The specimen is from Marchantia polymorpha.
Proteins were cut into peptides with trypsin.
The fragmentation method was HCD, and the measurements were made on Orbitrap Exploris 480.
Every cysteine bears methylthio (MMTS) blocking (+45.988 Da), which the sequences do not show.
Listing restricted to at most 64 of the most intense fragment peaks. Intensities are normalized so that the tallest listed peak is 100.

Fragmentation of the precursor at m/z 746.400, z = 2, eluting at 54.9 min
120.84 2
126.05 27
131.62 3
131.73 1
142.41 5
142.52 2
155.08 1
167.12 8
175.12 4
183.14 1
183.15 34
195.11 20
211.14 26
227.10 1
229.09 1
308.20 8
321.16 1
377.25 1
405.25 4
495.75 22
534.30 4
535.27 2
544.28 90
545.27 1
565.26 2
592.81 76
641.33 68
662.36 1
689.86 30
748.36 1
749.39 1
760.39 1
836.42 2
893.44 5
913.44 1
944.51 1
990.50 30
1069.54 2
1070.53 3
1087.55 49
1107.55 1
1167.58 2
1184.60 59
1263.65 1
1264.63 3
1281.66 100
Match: LPPPPPGSSQPVYR
Certainty: firm
Elemental formula: C69H106N18O19 | Calculated monoisotopic mass: 1490.7882 Da | Explained intensity: 93% | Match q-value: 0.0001 | Protein match: dynamin GTPase (AXG93_1838s1110, A0A176WGT2) | Residues: 941-954 | Organism: Marchantia polymorpha | Observed mass: 1490.785 Da | Residues the ladder does not order: P11-Y13
Peak annotations: 155.08: int. PG; 167.12: int. PP-CO; 175.12: y1; 183.15: a2; 195.11: int. PP; 211.14: b2; 308.20: b3; 321.16: y2-NH3; 377.25: a4; 405.25: b4; 495.75: y9(2+); 534.30: y4; 535.27: y10-H2O(2+); 544.28: y10(2+); 592.81: y11(2+); 641.33: y12(2+); 662.36: y5; 689.86: y13(2+); 749.39: y6; 836.42: y7; 893.44: y8; 990.50: y9; 1069.54: y10-H2O; 1070.53: y10-NH3; 1087.55: y10; 1167.58: y11-NH3; 1184.60: y11; 1263.65: y12-H2O; 1264.63: y12-NH3; 1281.66: y12